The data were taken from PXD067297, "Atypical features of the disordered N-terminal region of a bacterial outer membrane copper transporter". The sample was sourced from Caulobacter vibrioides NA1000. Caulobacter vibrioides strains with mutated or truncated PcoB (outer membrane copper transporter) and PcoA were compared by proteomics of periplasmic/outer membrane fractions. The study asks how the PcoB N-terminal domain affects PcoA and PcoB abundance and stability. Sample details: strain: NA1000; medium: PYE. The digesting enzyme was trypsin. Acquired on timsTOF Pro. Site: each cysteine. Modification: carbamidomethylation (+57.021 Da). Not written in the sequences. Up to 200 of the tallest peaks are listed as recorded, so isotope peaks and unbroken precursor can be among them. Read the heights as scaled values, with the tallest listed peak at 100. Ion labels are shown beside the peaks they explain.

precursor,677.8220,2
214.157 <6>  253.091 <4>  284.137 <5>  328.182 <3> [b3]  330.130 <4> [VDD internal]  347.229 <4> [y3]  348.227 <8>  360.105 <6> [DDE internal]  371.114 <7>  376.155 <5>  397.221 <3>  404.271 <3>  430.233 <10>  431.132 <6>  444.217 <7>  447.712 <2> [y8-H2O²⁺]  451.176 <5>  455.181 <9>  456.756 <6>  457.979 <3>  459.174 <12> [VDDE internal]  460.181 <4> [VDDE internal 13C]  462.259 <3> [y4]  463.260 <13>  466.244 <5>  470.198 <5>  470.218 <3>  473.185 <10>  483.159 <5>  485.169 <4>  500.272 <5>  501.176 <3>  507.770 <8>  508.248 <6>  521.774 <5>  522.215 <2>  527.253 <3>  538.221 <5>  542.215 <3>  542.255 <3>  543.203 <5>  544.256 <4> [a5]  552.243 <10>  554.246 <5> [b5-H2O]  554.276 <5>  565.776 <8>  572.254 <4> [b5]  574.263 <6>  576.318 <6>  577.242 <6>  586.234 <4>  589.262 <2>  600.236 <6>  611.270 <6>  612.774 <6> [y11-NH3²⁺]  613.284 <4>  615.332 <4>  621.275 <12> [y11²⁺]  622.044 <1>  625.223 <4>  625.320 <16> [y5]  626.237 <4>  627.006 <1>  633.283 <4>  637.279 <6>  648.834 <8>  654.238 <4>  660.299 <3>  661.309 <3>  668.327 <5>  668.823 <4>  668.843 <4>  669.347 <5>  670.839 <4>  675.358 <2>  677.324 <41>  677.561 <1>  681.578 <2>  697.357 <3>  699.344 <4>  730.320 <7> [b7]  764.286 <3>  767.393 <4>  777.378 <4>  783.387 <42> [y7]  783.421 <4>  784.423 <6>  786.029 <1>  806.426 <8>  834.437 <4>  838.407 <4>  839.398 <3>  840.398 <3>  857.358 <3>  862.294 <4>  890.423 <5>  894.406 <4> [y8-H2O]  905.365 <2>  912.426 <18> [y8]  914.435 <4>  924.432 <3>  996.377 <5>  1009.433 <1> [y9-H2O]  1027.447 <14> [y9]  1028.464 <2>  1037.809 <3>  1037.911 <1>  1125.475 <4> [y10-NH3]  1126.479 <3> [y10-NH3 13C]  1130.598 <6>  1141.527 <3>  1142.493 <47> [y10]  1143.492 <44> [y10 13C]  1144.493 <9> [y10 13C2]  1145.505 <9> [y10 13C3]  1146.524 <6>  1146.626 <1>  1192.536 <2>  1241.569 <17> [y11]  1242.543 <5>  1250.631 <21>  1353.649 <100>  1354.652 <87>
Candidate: LVDDESAYDTVK (confident)
Modifications: none
Formula: C58H91N13O24
Monoisotopic mass: 1353.6300 Da
Precursor mass error: -0.4 ppm
Bonds covered: 8 of 11
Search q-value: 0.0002
Precursor neutral mass: 1353.629 Da
Residues whose order the peaks leave open: S6-A7, T10-K12